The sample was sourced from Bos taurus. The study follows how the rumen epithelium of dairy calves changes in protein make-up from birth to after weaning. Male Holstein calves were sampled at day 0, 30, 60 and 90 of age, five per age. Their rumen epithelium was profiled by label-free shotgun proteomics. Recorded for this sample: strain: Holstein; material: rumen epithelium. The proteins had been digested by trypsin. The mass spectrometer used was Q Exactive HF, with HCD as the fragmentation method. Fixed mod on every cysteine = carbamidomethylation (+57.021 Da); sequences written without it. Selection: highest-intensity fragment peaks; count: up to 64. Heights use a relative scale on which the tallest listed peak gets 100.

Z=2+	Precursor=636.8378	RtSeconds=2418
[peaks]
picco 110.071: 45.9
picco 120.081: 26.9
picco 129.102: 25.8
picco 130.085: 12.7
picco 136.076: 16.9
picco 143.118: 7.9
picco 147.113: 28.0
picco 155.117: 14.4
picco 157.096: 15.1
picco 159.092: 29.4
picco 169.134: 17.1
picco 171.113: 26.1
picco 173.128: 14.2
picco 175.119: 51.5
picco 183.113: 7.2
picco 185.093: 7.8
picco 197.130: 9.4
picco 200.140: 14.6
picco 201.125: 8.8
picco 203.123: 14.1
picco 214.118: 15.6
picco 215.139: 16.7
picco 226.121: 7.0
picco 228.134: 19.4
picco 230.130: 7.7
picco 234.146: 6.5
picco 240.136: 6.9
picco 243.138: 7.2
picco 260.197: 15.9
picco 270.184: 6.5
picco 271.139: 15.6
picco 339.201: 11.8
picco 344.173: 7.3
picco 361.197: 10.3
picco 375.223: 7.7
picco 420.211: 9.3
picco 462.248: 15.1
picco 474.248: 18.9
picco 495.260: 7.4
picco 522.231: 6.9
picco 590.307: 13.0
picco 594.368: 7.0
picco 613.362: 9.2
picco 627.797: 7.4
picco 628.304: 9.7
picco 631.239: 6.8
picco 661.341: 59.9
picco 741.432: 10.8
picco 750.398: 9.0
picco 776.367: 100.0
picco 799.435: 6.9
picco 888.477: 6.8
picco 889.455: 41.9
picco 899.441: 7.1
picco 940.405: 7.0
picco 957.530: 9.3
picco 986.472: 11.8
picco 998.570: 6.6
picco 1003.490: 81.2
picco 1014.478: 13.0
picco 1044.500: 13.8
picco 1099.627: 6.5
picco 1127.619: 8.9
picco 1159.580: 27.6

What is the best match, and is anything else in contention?
#1 LGVNLDAQTWR, probability 99%

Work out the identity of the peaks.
{"129.102": "internal-GV-28", "143.118": "a2", "157.096": "internal-GV", "159.092": "imm. W", "171.113": "b2", "175.119": "y1", "200.140": "internal-NL-28", "214.118": "internal-VN", "228.134": "internal-NL", "270.184": "b3", "271.139": "internal-GVN", "344.173": "y2-17", "361.197": "y2", "462.248": "y3", "590.307": "y4", "661.341": "y5", "776.367": "y6", "889.455": "y7", "986.472": "y8-17", "1003.490": "y8", "1159.580": "y10"}

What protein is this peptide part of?
Trifunctional purine biosynthetic protein adenosine-3 (GART, Q59A32), residues 698 to 708.

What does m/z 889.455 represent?
At m/z 889.455 the ion is y7, which denotes the last 7 residues (LDAQTWR), charge 1+.

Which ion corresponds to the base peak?
You are looking at y6 at m/z 776.367, which corresponds to the last 6 residues (DAQTWR), charge 1+.

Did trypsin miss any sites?
No missed cleavages.